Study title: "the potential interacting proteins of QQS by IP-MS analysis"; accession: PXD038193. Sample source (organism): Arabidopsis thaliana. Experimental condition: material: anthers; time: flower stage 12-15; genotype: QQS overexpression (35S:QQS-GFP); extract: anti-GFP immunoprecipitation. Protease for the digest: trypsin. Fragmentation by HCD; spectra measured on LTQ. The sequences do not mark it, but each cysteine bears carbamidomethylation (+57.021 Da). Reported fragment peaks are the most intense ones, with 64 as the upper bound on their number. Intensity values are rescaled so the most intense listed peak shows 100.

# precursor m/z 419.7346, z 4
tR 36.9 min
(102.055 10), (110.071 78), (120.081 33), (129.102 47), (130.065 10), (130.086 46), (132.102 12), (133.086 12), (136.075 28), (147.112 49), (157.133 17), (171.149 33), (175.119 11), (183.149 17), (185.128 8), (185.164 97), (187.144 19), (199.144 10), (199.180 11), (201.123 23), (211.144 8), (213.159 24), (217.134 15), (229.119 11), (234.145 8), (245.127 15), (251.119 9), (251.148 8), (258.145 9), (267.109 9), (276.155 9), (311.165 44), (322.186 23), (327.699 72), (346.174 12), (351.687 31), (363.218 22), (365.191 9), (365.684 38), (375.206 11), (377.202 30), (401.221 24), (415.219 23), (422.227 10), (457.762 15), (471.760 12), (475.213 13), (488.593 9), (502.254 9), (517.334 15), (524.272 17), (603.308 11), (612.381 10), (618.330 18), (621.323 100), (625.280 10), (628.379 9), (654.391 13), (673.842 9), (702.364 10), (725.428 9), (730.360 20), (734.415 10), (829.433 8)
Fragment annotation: 147.112 is y1 +K, 276.155 is y2 +E, 377.202 is y3 +T, 524.272 is y4 +F, 621.323 is y5 +P, 311.165 is y5(2+), 618.330 is y11(2+), 488.593 is y13(3+) +VE, 213.159 is b2 +LV, 471.760 is b9(2+), 129.102 is y1-H2O, 130.086 is y1-NH3, 258.145 is y2-H2O, 603.308 is y5-H2O, 673.842 is y12-H2O(2+), 185.164 is a2, 171.149 is int. VV-CO, 183.149 is int. LP-CO, 199.144 is int. VV, 201.123 is int. VE-CO, 211.144 is int. LP, 217.134 is int. PF-CO, 229.119 is int. VE, 245.127 is int. PF, 251.148 is int. HL, 267.109 is int. EH, 346.174 is int. PFT, 365.191 is int. HGLG, 102.055 is imm. E, 110.071 is imm. H, 120.081 is imm. F
Suggested sequence: LVVEHGLGHLPFTEK
Chance of being right: 0.99
Chemical formula: C78H122N20O21
Error: -0.0 ppm
Explained intensity: 60%
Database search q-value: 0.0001
Order taken from the database: L1-V2, V3-E4, H5-H9